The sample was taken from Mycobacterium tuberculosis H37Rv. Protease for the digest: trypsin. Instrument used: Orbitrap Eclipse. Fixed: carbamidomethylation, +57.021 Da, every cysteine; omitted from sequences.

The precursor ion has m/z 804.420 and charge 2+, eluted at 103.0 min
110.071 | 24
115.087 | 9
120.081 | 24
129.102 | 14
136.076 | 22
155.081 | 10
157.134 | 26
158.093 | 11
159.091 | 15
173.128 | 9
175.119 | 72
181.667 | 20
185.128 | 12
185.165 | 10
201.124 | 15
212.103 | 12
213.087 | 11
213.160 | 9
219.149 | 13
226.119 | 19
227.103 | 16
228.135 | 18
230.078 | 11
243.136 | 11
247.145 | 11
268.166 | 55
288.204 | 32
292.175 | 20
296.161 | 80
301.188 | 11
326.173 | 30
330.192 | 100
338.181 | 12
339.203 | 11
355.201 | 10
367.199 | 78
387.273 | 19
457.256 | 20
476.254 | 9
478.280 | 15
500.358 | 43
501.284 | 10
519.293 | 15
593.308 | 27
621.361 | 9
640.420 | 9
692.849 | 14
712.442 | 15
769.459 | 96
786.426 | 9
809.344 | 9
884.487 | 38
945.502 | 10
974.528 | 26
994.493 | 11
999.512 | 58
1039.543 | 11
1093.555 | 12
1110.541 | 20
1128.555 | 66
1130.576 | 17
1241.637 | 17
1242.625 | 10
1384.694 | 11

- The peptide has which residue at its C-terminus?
  Arginine, written R.

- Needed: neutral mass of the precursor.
  The value is 1606.825 Da, the product of (m/z − 1.00728) and 2.

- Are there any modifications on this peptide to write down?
  Yes, this peptide carries cyclisation to pyroglutamate on the N-terminus.

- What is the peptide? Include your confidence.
  [-17.0265]-QAIALEDDGPDLVLR (prob. 99%)

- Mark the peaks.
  {"769.46": "y7", "296.16": "b3", "367.20": "b4", "175.12": "y1", "1128.56": "y10", "999.51": "y9", "268.17": "a3", "500.36": "y4", "884.49": "y8", "288.20": "y2", "326.17": "PDL internal", "157.13": "AI-CO internal", "1110.54": "y10-H2O", "387.27": "y3", "1241.64": "y11", "712.44": "y6", "185.13": "AI internal", "213.09": "PD internal", "243.14": "LE internal", "339.20": "a4", "158.09": "y1-NH3", "185.17": "LV-CO internal", "155.08": "a2", "213.16": "LV internal"}

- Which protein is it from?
  Probable poly(A) polymerase PcnA (Polynucleotide adenylyltransferase) (NTP polymerase) (RNA adenylating enzyme) (Poly(A) polymerase) (pcnA, L7N672), residues 278 to 292.